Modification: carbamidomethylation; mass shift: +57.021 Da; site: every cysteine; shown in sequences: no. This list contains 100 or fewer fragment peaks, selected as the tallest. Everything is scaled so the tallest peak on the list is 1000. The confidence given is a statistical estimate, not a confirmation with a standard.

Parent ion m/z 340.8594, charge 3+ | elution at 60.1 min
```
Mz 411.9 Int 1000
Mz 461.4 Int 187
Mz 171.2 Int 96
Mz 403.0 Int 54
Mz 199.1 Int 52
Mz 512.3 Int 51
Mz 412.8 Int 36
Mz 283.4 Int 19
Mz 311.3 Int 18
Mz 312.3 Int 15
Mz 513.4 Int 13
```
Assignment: VVYFSIHR (0.99)
Formula: C49H73N13O11 | Calculated monoisotopic mass: 1019.5553 Da | Precursor mass error: +1.1 ppm | Matched intensity: 91% | Bonds covered: 3 of 7 | Precursor neutral mass: 1019.556 Da | Order not fixed by the main ion series: Y3-F4, S5-R8
Labelled peaks: a2 = 171.2; b2 = 199.1; y6++ = 411.9; y7++ = 461.4; y4 = 512.3; y4 isotope = 513.4

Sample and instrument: Taxon: Drosophila melanogaster. Larvae expressing UAS-Ihog-RFP or UAS-RFP (act-Gal4, Gal80ts, 18 h); RFP-Trap agarose immunoprecipitation; single SDS-PAGE gel slice, in-gel trypsin digestion; nanoLC C18 150 min gradient; LTQ-Orbitrap Velos DDA top20 CID. Digested with trypsin. These are CID spectra acquired on LTQ Orbitrap Velos. Fragment masses are of low resolution, good to about 0.5 m/z.